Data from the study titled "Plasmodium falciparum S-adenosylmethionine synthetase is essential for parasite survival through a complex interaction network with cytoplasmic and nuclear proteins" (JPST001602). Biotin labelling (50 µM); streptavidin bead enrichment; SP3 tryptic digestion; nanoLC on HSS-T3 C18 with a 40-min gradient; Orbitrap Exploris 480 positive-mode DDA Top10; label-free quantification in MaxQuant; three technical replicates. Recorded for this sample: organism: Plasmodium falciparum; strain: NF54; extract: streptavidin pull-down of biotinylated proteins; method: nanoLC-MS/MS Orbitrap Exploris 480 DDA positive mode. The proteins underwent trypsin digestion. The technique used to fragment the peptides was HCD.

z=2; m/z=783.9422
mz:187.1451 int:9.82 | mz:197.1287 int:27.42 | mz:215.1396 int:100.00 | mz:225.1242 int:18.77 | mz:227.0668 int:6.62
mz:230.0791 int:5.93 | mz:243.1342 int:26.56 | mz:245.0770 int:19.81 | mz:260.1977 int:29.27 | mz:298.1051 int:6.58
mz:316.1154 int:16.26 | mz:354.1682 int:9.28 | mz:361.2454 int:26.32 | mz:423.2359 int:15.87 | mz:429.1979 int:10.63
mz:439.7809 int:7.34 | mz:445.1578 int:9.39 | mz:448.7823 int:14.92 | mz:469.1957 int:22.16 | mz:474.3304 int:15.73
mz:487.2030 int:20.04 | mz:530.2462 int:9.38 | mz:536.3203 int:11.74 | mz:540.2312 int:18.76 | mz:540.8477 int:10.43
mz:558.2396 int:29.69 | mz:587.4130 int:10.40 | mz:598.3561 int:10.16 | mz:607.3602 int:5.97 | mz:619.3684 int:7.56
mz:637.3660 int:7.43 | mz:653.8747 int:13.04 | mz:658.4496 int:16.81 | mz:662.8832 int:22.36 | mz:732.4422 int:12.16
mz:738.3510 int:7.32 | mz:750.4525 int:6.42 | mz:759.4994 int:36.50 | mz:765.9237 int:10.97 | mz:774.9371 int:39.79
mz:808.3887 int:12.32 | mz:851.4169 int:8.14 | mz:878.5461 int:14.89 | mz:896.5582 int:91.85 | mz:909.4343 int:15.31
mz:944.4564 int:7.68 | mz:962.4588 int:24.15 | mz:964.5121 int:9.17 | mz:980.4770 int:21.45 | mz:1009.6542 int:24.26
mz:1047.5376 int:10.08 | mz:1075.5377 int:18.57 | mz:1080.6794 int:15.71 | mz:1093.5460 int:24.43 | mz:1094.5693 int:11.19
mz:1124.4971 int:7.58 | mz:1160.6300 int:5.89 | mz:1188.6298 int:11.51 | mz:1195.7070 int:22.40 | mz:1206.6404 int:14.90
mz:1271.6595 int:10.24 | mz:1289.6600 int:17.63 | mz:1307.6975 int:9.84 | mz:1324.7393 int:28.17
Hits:
  EIEDAIHTAILTLK (prob. 70%)
  ELEDAIHTAILTLK (prob. 30%)
Precursor neutral mass: 1565.870 Da
What each peak is, assuming the first: 215.1396 is a2; 225.1242 is b2-H2O; 227.0668 is int(ED-H2O); 243.1342 is b2; 245.0770 is int(ED); 260.1977 is y2; 298.1051 is int(EDA-H2O); 316.1154 is int(EDA); 354.1682 is b3-H2O; 361.2454 is y3; 423.2359 is int(AIHT); 429.1979 is int(IEDA); 439.7809 is y8-H2O++; 448.7823 is y8++; 469.1957 is b4-H2O; 474.3304 is y4; 487.2030 is b4; 530.2462 is a5; 540.2312 is b5-H2O; 540.8477 is y10++; 558.2396 is b5; 587.4130 is y5; 598.3561 is y11++; 653.8747 is y12-H2O++; 658.4496 is y6; 662.8832 is y12++; 759.4994 is y7; 774.9371 is precursor-H2O++; 808.3887 is b7; 878.5461 is y8-H2O; 896.5582 is y8; 909.4343 is b8; 962.4588 is b9-H2O; 980.4770 is b9; 1009.6542 is y9; 1075.5377 is b10-H2O; 1080.6794 is y10; 1093.5460 is b10; 1188.6298 is b11-H2O; 1195.7070 is y11; 1206.6404 is b11; 1307.6975 is b12; 1324.7393 is y12